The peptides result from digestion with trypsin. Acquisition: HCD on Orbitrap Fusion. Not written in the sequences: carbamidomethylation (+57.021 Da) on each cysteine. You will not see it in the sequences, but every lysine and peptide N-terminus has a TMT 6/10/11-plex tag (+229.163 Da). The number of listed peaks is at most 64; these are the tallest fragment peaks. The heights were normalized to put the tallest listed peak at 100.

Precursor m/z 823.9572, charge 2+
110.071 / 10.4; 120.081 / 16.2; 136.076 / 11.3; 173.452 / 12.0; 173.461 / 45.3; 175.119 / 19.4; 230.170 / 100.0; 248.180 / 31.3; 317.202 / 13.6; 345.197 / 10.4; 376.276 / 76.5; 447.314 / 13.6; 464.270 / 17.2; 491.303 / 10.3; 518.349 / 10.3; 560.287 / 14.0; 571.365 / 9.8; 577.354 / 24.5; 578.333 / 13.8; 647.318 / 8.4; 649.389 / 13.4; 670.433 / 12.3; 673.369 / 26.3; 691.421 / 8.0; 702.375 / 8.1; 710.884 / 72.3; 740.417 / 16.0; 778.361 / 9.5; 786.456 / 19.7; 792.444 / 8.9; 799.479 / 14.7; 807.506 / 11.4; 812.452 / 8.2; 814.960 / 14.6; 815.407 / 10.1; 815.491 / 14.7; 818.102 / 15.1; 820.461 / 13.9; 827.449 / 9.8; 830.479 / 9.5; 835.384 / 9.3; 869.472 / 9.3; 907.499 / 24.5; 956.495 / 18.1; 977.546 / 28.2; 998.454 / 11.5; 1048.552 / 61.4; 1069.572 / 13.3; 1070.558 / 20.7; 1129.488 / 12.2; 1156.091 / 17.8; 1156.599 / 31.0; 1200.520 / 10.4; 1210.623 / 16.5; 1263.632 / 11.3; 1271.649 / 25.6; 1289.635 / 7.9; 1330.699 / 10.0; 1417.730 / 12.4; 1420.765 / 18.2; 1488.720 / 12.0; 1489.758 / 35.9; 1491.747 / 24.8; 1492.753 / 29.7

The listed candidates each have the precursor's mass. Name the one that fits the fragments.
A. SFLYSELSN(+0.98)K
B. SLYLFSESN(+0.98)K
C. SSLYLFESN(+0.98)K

Answer: A (SFLYSELSN(+0.98)K). Matched ions (b and y): 17 for A, 8 for B and 8 for C.

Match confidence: very high, 99%
Explained peaks: [(230.17, "whole tag"), (376.28, "y1"), (1156.60, "b8"), (1271.65, "b9"), (577.35, "b3"), (907.50, "y6"), (1070.56, "y7"), (956.50, "b6"), (464.27, "b2"), (120.08, "imm. F"), (740.42, "b4"), (814.96, "parent-H2O^2"), (820.46, "y5"), (578.33, "y3"), (317.20, "b1"), (1069.57, "b7"), (136.08, "imm. Y"), (491.30, "y2"), (1330.70, "y9"), (827.45, "b5"), (691.42, "y4")]